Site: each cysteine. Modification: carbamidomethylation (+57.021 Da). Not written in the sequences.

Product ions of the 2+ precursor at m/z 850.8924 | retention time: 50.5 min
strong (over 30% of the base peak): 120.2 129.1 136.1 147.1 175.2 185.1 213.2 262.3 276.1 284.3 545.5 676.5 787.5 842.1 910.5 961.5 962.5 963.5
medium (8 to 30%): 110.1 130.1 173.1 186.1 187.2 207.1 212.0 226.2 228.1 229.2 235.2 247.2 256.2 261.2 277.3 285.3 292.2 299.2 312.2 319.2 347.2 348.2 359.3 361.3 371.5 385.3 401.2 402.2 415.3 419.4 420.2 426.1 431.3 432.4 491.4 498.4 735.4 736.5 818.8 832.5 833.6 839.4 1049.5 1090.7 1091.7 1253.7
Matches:
1. AGFATSQQAYDEAVDK [firm, 99%]
Precursor error: +0.8 ppm
Bond coverage: 11 of 15
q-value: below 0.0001
Observed mass: 1699.770 Da
Ion assignments: 147.1: y1, 262.3: y2, 361.3: y3, 432.4: y4, 676.5: y6, 839.4: y7, 910.5: y8, 1253.7: y11, 129.1: b2, 276.1: b3, 347.2: b4, 415.3: y4-NH3, 319.2: a4, 842.1: p-H2O²⁺, 120.2: imm(F), 136.1: imm(Y)

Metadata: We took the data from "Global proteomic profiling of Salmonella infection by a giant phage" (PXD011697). Conditions of this sample: organism: Salmonella enterica serovar Typhimurium; material: cells; medium: M9CA medium with glucose. The peptides result from digestion with trypsin. The peptides were measured on Orbitrap Fusion Lumos. Fragment tolerance: 0.5 m/z.